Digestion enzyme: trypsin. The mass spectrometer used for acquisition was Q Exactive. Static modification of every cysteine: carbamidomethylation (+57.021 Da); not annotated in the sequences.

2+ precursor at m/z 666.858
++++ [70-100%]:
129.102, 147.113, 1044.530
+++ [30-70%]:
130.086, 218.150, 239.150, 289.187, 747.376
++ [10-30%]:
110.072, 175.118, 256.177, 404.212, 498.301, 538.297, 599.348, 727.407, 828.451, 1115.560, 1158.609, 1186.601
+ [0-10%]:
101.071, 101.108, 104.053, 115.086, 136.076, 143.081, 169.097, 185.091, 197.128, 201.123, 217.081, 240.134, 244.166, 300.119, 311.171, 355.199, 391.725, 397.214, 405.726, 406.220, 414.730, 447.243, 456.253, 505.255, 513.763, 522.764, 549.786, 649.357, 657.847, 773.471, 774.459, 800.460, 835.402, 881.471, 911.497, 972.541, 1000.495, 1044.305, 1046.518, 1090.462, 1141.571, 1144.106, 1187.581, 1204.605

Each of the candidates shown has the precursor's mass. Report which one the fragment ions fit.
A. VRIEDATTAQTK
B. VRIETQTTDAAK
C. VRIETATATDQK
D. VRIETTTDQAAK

VRIETQTTDAAK (B). Ion types: b and y; matched: 6 for A, 16 for B, 6 for C and 11 for D.

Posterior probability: 99%
Ion assignments: y1 at 147.113, y2 at 218.150, y3 at 289.187, y4 at 404.212, y5 at 505.255, y8 at 835.402, b2 at 256.177, b4 at 498.301, b5 at 599.348, b6 at 727.407, b7 at 828.451, b7++ at 414.730, b9 at 1044.530, b9++ at 522.764, b10 at 1115.560, b11 at 1186.601, y1-H2O at 129.102, y1-NH3 at 130.086, y2-NH3 at 201.123, b2-NH3 at 239.150, b6-H2O++ at 355.199, b7-H2O++ at 405.726, b7-NH3++ at 406.220, b8-H2O at 911.497, b8-H2O++ at 456.253, b9-H2O++ at 513.763, a7 at 800.460, a11 at 1158.609, prec-H2O++ at 657.847, int. AA-CO at 115.086, int. AA at 143.081, int. TD at 217.081, immonium Q at 101.071, immonium K at 101.108